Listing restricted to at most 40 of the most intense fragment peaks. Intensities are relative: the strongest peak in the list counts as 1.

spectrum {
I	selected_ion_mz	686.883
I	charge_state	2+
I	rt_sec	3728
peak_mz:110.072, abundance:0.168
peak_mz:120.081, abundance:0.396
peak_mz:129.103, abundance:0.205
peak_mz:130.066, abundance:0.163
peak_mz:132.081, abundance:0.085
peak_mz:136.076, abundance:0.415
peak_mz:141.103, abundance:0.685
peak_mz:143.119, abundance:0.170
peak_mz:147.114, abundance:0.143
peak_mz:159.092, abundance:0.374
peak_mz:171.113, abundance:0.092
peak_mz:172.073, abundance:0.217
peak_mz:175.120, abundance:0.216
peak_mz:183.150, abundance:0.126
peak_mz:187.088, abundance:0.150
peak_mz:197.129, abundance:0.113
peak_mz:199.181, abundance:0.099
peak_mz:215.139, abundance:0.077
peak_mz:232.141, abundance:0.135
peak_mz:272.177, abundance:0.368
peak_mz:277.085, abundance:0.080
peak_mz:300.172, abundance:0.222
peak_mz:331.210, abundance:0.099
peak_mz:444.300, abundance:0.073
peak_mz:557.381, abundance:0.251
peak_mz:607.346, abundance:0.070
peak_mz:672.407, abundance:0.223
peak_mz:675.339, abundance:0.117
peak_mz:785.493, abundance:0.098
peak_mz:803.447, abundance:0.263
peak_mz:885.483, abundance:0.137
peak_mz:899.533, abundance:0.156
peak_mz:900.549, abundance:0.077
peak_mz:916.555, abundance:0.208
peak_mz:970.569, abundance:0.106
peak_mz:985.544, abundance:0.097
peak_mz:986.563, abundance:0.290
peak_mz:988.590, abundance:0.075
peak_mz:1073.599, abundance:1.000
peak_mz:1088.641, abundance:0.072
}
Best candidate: LWSSNLDLIVGR, 70% / IWSSNLDLIVGR, 30%
The I/L forms fit the peaks equally well.
Fragment matches for the leading candidate: 175.120 y1 | 232.141 y2 | 331.210 y3 | 444.300 y4 | 557.381 y5 | 672.407 y6 | 785.493 y7 | 899.533 y8 | 986.563 y9 | 1073.599 y10 | 300.172 b2 | 272.177 a2 | 159.092 imm(W)

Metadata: Digested with trypsin. Frag. method: HCD.